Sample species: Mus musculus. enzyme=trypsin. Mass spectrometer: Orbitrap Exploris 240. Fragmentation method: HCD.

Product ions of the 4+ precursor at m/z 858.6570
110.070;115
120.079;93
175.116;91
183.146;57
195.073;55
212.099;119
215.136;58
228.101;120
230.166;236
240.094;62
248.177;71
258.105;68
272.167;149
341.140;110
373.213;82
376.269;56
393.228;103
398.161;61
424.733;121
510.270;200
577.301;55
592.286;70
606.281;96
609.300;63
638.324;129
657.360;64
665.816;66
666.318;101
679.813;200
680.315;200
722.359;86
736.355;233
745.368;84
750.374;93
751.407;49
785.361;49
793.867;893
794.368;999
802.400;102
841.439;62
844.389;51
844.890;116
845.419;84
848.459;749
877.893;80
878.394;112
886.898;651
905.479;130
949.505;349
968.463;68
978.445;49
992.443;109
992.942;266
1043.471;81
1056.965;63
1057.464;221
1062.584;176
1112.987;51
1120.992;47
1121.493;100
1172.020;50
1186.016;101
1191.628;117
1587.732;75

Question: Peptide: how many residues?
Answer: Its length is 27 residues.

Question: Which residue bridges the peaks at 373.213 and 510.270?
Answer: Peak-to-peak difference 137.057; matches histidine (H), residue mass 137.059.

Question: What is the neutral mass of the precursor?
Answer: The neutral mass is 3430.599 Da, from (m/z − 1.00728) × 4.

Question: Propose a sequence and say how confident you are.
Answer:
* [TMT6plex]-YSEERESTFLDEGPNEQEITPLQHTPR [0.99]

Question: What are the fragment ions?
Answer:
mz,ion
794.368,b11²⁺+i
793.867,b11²⁺
848.459,y7
886.898,b13²⁺
949.505,y8
230.166,intact tag
736.355,b10²⁺
510.270,y4
680.315,b9²⁺+i
679.813,b9²⁺
1062.584,y9
272.167,y2
638.324,y5
424.733,y7²⁺
212.099,int(PN)
1191.628,y10
110.070,immonium H
878.394,b13-H2O²⁺+i
341.140,int(PNE)
992.443,b15²⁺
393.228,b1
1121.493,b17²⁺+i
606.281,b8²⁺
120.079,immonium F
175.116,y1
373.213,y3
877.893,b13-H2O²⁺
258.105,int(EQ)
1056.965,b16²⁺
609.300,b3
240.094,int(EQ-H2O)
398.161,int(EGPN)
215.136,int(IT)
577.301,int(PLQHT)
785.361,b11-NH3²⁺
751.407,y6
1120.992,b17²⁺

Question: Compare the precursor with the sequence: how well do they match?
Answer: The deviation from the calculated m/z of 858.6693 is -14.3 ppm.

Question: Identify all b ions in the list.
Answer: b1, b3, b8, b9, b10, b11, b13, b15, b16 and b17.

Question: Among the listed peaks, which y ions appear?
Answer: y1, y2, y3, y4, y5, y6, y7, y8, y9 and y10.

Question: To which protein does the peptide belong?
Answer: Microtubule-associated protein 1A (Map1a, Q9QYR6), residues 1693 to 1719.